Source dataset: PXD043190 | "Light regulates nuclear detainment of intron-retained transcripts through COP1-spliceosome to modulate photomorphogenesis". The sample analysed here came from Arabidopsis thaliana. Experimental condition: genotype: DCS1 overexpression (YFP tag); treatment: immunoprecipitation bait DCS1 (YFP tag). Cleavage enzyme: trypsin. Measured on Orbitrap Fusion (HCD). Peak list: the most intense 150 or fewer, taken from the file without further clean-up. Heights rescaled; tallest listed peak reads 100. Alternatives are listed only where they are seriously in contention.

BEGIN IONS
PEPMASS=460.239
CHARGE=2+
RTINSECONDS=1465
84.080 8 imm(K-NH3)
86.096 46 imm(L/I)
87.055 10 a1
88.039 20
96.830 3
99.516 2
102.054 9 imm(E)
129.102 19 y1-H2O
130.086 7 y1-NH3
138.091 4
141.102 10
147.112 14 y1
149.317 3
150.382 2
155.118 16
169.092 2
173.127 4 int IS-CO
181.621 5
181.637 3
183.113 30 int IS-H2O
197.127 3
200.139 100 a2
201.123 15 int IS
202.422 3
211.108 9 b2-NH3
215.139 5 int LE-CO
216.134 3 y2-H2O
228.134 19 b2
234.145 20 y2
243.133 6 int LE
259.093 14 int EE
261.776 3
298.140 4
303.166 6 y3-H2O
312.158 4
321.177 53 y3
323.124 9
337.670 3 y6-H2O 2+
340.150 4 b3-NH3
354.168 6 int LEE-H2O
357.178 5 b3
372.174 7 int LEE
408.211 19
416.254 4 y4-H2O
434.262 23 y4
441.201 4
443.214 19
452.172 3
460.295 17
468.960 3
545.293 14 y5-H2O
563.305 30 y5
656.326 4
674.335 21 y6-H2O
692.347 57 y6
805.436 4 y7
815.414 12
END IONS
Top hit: NLEEISSK
Certainty: 99%
Other possibilities: none in contention
Theoretical neutral mass: 918.4658 Da; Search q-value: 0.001; Order not fixed by the main ion series: none